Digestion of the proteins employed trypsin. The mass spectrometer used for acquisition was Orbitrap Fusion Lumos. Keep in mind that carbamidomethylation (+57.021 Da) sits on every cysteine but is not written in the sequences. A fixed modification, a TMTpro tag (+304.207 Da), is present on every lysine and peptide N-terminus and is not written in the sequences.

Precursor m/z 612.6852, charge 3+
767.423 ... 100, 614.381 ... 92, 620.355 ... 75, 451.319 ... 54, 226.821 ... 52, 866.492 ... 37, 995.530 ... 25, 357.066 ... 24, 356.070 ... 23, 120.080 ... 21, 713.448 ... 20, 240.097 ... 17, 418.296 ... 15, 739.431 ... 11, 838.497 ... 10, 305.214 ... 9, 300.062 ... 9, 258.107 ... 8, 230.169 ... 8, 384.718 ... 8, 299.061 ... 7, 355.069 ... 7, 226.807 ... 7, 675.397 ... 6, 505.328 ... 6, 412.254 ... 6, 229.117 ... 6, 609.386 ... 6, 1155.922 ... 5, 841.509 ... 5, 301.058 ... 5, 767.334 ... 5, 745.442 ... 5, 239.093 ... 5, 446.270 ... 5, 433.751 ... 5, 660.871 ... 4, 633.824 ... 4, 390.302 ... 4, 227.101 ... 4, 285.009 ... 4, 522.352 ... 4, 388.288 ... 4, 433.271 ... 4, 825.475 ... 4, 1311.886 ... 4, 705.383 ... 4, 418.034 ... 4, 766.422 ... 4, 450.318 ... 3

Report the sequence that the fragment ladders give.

The precursor's neutral mass is 1835.034 Da, given m/z 612.6852 and charge 3+.

y-ion series, C-terminus onward, starting at 19.018 (water plus a proton):
y1 451.319: +432.301 = K(+304.21)
y2 614.381: +163.062 = Y
y3 713.448: +99.067 = V
y4 841.509: +128.061 = Q
The last y ion falls 994.53 short of MH+, which corresponds to an unread stretch

The b ions, taken from the N-terminus, build up from a proton (1.007):
b1 418.296: +417.289 = L/I with the terminal +304.21
b2 505.328: +87.032 = S
b3 620.355: +115.027 = D
b4 767.423: +147.068 = F
b5 866.492: +99.069 = V
b6 995.530: +129.038 = E

Result: LSDFVEQVYK, 1835.033 Da (calculated). The masses do not tell L from I, so that choice is not read from the ladders.

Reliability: very strong
Identified fragments: 120.080 is immonium F, 229.117 is int. VE, 240.097 is int. EQ-H2O, 258.107 is int. EQ, 305.214 is whole tag, 390.302 is a1, 418.296 is b1, 451.319 is y1, 505.328 is b2, 614.381 is y2, 620.355 is b3, 713.448 is y3, 739.431 is a4, 767.423 is b4, 838.497 is a5, 841.509 is y4, 866.492 is b5, 995.530 is b6